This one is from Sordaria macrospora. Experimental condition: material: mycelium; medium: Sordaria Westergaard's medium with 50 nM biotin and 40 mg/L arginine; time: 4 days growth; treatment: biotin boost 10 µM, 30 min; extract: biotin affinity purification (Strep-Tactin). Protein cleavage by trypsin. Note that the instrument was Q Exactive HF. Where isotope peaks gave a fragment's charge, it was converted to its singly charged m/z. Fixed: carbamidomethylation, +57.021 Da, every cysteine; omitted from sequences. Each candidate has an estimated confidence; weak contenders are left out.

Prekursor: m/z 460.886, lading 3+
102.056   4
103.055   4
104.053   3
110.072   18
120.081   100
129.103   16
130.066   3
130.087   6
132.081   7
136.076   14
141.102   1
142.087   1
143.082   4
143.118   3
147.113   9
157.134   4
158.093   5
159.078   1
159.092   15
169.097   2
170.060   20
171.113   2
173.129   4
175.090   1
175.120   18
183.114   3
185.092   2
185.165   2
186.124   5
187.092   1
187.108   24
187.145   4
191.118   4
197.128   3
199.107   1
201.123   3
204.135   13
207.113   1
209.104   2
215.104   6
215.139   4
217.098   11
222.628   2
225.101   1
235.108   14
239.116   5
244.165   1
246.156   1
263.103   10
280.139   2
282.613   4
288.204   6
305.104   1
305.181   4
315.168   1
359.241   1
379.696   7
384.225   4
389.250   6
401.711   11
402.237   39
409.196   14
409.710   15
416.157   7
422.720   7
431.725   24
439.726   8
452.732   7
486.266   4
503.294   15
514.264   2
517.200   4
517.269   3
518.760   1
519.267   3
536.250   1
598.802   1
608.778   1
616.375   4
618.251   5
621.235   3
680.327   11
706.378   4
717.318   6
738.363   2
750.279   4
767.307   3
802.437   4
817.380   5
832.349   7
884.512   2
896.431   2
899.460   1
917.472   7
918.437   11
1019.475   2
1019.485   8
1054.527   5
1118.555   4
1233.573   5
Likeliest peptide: FDVTTHYDPTGK
Confidence: secure
Explained intensity: 53% | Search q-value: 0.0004 | Residues whose order the peaks leave open: none
Peak identities: Imm-H (110.072); Imm-F (120.081); y1-H2O (129.103); y1-NH3 (130.087); Imm-Y (136.076); y1 (147.113); internal TG (159.078); internal PT-CO (171.113); internal VT-CO (173.129); internal VT-H2O (183.114); y2-H2O (186.124); y2-NH3 (187.108); internal PT (199.107); internal VT (201.123); y2 (204.135); internal DV (215.104); a2 (235.108); internal TH (239.116); b2 (263.103); y3 (305.181); y4-H2O (384.225); y4 (402.237); y7 2+ (409.196); internal HYD (416.157); y5 (517.269); b11-H2O 2+ (608.778); y6 (680.327); y7 (817.380); y8 (918.437); y9 (1019.475); y10 (1118.555); y11 (1233.573)